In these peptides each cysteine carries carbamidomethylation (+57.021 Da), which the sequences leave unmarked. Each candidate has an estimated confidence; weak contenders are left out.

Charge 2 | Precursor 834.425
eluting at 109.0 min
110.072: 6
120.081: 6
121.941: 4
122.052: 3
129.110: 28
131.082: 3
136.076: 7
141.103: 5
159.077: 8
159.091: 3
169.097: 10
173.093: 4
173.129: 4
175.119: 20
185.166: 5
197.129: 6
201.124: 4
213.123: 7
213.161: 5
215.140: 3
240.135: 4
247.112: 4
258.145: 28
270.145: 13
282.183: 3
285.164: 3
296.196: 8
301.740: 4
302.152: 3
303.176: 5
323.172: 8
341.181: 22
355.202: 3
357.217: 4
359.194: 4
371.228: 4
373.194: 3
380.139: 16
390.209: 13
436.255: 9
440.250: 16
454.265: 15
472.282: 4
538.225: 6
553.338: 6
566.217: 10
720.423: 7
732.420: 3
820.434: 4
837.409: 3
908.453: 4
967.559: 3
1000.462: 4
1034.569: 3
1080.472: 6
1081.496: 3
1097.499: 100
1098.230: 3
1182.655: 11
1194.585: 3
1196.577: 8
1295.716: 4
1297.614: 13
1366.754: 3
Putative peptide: SAVITVPAYFNDSQR, very high
Mods: none
Molecular formula: C74H114N20O24
Calculated mass: 1666.8315 Da
Share of listed intensity explained: 54%
Cleavages seen: 9 of 14
Protein: Heat shock-related 70 kDa protein 2 (HSPA2, P54652)
Position in protein: 142-156
Neutral mass: 1666.835 Da
Specificity: one end was not made by the enzyme
Order not fixed by the main ion series: S1-A2, A8-D12
Marked peaks: y1 at 175.119, y2 at 303.176, y3 at 390.209, y8 at 1000.462, y9 at 1097.499, y10 at 1196.577, y11 at 1297.614, b2 at 159.077, b3 at 258.145, b4 at 371.228, b5 at 472.282, y9-NH3 at 1080.472, b3-H2O at 240.135, b5-H2O at 454.265, b6-H2O at 553.338, a2 at 131.082, internal-PA-CO at 141.103, internal-PA at 169.097, internal-TV-CO at 173.129, internal-VI-CO at 185.166, internal-VP at 197.129, internal-TV at 201.124, internal-VI at 213.161, internal-IT at 215.140, imm(F) at 120.081, imm(Y) at 136.076

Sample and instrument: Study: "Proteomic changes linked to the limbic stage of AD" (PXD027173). Sampled organism(s): Homo sapiens. Sample details: material: brain tissue, entorhinal cortex; clinical group: Alzheimer's disease (Braak stage III-IV); extract: NAS-d3 chemical acetylation, unenriched peptides (global proteome and acetylome). Digestion protease: trypsin. Spectra were recorded on Q Exactive HF using HCD fragmentation.